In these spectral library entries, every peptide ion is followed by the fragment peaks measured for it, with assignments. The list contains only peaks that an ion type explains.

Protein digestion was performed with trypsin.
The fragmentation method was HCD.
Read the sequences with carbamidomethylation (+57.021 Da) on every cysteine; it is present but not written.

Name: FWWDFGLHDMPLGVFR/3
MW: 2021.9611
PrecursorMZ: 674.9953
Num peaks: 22
159.092 84 imm(W)
171.113 7 internal-GL
175.119 32 y1
253.093 30 internal-HD
302.115 12 internal-WD
306.161 98 a2
320.124 13 internal-DFG
334.155 31 b2
367.235 11 internal-PLGV
478.278 20 y4
536.273 60 y9++
621.327 18 y11++
671.393 11 y6-NH3
688.413 100 y6
694.858 25 y12++
695.364 32 y12++ 13C
752.380 22 y13++
819.457 84 y7
836.898 14 y14-NH3++
845.410 65 y14++
934.481 92 y8
1071.537 50 y9
Match confidence: near certain, 99%

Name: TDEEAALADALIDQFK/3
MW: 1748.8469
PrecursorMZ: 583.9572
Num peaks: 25
129.102 32 y1-H2O
130.086 23 y1-NH3
147.113 39 y1
217.083 24 b2
294.182 30 y2
300.155 33 internal-LAD
312.120 11 internal-EEA-H2O
330.131 11 internal-EEA
357.177 32 internal-IDQ
404.231 13 y3-H2O
405.215 24 y3-NH3
422.239 17 y3
445.155 11 internal-DEEA
528.197 10 b5-H2O
537.267 68 y4
546.206 12 b5
599.237 25 b6-H2O
617.243 40 b6
650.350 100 y5
730.326 21 b7
763.436 44 y6
834.469 16 y7
916.393 11 b9
949.500 20 y8
1020.539 10 y9
Match confidence: near certain, 99%

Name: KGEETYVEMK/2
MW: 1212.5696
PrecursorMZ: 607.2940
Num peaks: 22
84.045 9 imm(E-H2O)
84.081 100 imm(K-NH3)
101.108 6 a1
102.055 20 imm(E)
104.053 23 imm(M)
129.102 80 y1-H2O
130.086 28 y1-NH3
136.076 64 imm(Y)
147.113 42 y1
186.123 5 b2
278.153 31 y2
389.187 9 y3-H2O
407.197 6 y3
426.198 4 b4-H2O
493.233 5 internal-ETYV
506.260 7 y4
598.782 7 precursor-NH3++
690.305 5 b6-H2O
708.320 9 b6
807.389 10 b7
936.429 13 b8
1085.481 22 y9
Match confidence: near certain, 99%

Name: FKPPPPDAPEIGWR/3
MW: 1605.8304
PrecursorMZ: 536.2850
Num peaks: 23
120.081 100 imm(F)
159.092 16 imm(W)
175.119 49 y1
276.171 16 b2
310.141 18 internal-PPD
379.204 44 y6++
381.177 11 internal-PPDA
407.194 13 internal-PPPD
418.220 46 y3
453.248 12 b4-NH3
470.279 13 b4
478.230 10 internal-PPPDA
504.246 48 internal-PPPPD
531.305 75 y4
569.289 25 y10++
575.283 16 internal-PPPPDA
617.822 14 y11++
642.339 11 y5-H2O
660.347 53 y5
666.344 10 y12++
757.400 71 y6
828.445 18 y7
1040.523 18 y9
Match confidence: near certain, 99%